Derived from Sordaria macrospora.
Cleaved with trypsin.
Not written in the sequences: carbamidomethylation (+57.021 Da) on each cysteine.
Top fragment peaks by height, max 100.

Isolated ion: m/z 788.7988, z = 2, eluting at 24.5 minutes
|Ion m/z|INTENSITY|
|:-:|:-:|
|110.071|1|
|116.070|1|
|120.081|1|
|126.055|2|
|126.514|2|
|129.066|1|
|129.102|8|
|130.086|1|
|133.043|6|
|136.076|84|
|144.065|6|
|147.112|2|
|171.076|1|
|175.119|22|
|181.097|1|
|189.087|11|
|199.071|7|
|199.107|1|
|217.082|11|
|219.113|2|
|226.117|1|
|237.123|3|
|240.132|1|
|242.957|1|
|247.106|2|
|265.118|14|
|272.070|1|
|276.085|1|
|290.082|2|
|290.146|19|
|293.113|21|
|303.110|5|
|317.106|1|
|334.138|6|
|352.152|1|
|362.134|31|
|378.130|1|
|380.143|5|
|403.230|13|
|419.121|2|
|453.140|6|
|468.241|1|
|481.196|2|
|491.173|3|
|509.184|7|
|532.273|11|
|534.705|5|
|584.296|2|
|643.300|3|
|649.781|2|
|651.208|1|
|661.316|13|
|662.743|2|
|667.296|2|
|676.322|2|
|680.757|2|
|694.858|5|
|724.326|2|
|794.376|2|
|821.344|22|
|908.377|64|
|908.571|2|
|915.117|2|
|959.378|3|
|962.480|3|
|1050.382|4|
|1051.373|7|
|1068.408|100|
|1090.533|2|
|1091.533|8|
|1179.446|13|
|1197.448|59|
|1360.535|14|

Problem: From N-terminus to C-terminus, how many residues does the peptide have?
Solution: The peptide has 12 residues.

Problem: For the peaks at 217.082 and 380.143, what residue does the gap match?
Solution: The difference is 163.061, which corresponds to tyrosine (Y), residue mass 163.063.

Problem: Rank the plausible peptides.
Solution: DTYECSCEEIDR
Chance of being right: 99%

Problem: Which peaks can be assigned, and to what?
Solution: 175.119 y1 | 290.146 y2 | 403.230 y3 | 532.273 y4 | 661.316 y5 | 821.344 y6 | 908.377 y7 | 1068.408 y8 | 534.705 y8^2 | 1197.448 y9 | 680.757 y10^2 | 217.082 b2 | 380.143 b3 | 509.184 b4 | 643.300 y5-H2O | 1051.373 y8-NH3 | 1179.446 y9-H2O | 199.071 b2-H2O | 362.134 b3-H2O | 491.173 b4-H2O | 651.208 b5-H2O | 189.087 a2 | 352.152 a3 | 481.196 a4 | 237.123 internal-TY-CO | 247.106 internal-TY-H2O | 265.118 internal-TY | 272.070 internal-EC-H2O | 290.082 internal-EC | 293.113 internal-YE | 419.121 internal-CEE | 453.140 internal-YEC | 133.043 immonium C(cam) | 136.076 immonium Y

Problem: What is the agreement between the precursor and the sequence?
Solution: Against the calculated m/z of 788.7981, the error is +0.8 ppm.

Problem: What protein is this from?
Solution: Galactokinase (SMACR_03772, A0A8S8ZGU7), residues 441 to 452.